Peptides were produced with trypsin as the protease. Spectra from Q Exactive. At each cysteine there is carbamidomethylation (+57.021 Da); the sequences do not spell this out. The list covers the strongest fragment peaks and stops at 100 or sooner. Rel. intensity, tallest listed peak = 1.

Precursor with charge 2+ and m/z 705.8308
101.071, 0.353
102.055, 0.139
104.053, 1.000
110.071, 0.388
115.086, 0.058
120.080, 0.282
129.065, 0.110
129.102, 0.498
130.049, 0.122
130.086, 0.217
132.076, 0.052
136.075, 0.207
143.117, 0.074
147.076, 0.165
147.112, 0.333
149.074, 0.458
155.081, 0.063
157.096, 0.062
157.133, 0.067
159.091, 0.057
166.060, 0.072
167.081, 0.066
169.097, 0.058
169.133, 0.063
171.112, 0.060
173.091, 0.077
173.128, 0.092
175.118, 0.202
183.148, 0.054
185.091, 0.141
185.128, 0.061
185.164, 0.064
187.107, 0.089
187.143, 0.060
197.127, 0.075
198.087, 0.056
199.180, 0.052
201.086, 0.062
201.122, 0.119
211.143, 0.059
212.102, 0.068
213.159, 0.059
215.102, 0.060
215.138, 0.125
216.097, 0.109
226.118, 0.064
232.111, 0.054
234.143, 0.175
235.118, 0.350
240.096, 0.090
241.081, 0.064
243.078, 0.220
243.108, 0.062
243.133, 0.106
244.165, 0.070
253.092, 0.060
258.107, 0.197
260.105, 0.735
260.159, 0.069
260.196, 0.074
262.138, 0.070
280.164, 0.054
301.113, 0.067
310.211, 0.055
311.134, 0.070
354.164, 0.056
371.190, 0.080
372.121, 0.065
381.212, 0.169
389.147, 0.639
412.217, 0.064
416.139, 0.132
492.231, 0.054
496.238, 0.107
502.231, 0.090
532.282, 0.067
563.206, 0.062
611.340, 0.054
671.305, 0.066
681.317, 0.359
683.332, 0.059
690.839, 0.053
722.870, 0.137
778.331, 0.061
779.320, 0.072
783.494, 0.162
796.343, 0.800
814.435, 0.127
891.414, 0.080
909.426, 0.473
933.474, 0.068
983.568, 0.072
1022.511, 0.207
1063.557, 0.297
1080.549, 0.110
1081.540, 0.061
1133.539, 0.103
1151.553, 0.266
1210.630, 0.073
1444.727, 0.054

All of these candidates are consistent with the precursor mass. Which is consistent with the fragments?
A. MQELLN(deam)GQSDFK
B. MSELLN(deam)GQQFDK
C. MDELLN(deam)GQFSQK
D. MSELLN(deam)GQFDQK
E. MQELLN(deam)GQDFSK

E.

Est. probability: 0.99
What each peak is:
101.071 imm. Q
102.055 imm. E
104.053 imm. M
120.080 imm. F
129.102 y1-H2O
130.086 y1-NH3
147.112 y1
215.138 int EL-CO
232.111 a2
234.143 y2
240.096 int QE-H2O
243.078 b2-NH3
243.133 int EL
258.107 int QE
260.105 b2
301.113 int N(deam)GQ
371.190 int QEL
372.121 b3-NH3
381.212 y3
389.147 b3
416.139 int N(deam)GQD
496.238 y4
502.231 b4
681.317 y6
778.331 y7-H2O
779.320 y7-NH3
796.343 y7
891.414 y8-H2O
909.426 y8
1022.511 y9
1133.539 y10-H2O
1151.553 y10